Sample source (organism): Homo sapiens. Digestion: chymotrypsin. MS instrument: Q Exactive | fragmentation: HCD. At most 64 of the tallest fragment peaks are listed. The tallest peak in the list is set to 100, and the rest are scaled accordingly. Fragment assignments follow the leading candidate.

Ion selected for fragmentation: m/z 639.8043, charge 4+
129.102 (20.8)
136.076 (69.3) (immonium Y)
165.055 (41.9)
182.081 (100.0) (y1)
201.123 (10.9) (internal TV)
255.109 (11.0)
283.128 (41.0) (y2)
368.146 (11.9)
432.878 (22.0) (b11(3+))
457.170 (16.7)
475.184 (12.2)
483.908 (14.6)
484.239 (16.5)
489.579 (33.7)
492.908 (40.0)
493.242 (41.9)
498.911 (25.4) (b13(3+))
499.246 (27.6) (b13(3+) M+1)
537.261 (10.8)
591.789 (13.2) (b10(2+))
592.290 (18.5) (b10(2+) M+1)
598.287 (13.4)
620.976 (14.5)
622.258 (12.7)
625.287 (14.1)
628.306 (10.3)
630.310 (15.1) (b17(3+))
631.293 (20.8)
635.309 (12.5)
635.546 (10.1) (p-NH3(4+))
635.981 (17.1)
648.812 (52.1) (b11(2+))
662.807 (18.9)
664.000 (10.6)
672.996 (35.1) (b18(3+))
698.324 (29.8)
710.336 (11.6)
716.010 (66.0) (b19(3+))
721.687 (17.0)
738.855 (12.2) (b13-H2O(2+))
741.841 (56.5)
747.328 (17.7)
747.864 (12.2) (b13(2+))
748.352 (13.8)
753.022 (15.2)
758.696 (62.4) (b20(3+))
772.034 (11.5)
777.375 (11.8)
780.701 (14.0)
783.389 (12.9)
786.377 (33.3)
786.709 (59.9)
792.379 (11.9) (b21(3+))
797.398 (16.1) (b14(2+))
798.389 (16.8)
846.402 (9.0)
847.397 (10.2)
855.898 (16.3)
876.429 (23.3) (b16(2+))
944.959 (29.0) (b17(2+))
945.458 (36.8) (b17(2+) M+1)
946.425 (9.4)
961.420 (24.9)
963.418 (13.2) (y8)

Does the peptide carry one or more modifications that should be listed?
Negative.

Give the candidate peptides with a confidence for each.
1. SSRNFPAERHNPTVTGHQEQTY (99%)